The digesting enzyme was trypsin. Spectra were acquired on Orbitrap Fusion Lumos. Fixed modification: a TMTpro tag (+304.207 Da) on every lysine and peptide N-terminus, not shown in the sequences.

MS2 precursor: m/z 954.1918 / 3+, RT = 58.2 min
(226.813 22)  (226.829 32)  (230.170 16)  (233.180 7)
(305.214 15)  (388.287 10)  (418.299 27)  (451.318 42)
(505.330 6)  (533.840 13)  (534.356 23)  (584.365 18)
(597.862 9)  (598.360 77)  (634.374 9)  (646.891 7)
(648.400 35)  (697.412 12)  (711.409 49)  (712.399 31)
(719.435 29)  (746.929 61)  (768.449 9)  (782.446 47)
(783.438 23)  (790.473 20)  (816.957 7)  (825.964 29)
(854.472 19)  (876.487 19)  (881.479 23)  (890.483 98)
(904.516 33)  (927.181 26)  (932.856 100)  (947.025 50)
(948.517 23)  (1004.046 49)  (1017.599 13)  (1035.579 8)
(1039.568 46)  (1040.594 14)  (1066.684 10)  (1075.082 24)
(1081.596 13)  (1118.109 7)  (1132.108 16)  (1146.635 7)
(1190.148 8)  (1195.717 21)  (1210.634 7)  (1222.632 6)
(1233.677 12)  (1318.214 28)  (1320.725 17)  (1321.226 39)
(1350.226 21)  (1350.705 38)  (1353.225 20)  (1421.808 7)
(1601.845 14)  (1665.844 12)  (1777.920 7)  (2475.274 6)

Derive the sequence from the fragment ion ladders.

The neutral mass calculated from the precursor m/z 954.1918 and charge 3+ is 2859.554 Da.

y series, C-terminal residue first, counted from water plus a proton (19.018):
y1 451.318: +432.300 = K(+304.21)
y2 598.360: +147.042 = M(+15.99)
y3 712.399: +114.039 = N
y4 783.438: +71.039 = A
y5 854.472: +71.034 = A
y7 1081.596: +227.124 = a gap that may be A + R, or L/I + N, or Q + V (this step gives no order)
y8 1210.634: +129.038 = E
y(n) 1665.844: +455.210 = unidentified residues
What is left from the last y ion to MH+: 1194.72 = unidentified residues

The b-ion series, read from the N-terminus, with a start of 1.007 (one proton):
b1 418.299: +417.292 = L/I with the terminal +304.21
b2 505.330: +87.031 = S
b3 634.374: +129.044 = E
b4 1066.684: +432.310 = K(+304.21)
b5 1195.717: +129.033 = E
b7 1421.808: +226.091 = a gap that may be E + P (this step gives no order)

Given the precursor mass, the b ion at 1421.808 and the y ion at 1210.634 break bonds that are 229.13 apart: a gap that may be Q + T (this step gives no order)

From these steps alone: LSEKE[226.091 Da][229.13 Da]E[227.124 Da]AANM[+15.9949]K. Any L could be I.

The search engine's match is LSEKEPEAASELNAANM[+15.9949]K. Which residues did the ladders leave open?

PE weighs 226.095, for the gap of 226.091.
AAS weighs 229.106, for the gap of 229.13.
LN weighs 227.127, for the gap of 227.124.
Its calculated mass is 2859.547 Da, and the precursor gives 2859.554.

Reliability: 99%
Labelled peaks: cleaved tag 305.21, b1 418.30, y1 451.32, b2 505.33, b4++ 533.84, y2-CH4SO 534.36, y2 598.36, b3 634.37, b6++ 646.89, y3-CH4SO 648.40, b7++ 711.41, y3 712.40, y4-CH4SO 719.44, b8++ 746.93, b9++ 782.45, y4 783.44, y5-CH4SO 790.47, b10-H2O++ 816.96, b10++ 825.96, y5 854.47, b11-H2O++ 881.48, b11++ 890.48, y6-CH4SO 904.52, prec-CH4SO+++ 932.86, b12++ 947.03, prec-NH3+++ 948.52, b13++ 1004.05, y7-CH4SO 1017.60, b14++ 1039.57, b4 1066.68, b15++ 1075.08, y7 1081.60, b16++ 1132.11, b5 1195.72, y8 1210.63, y9-CH4SO 1233.68, y10-H2O 1350.71, b7 1421.81, y13-CH4SO 1601.85, y13 1665.84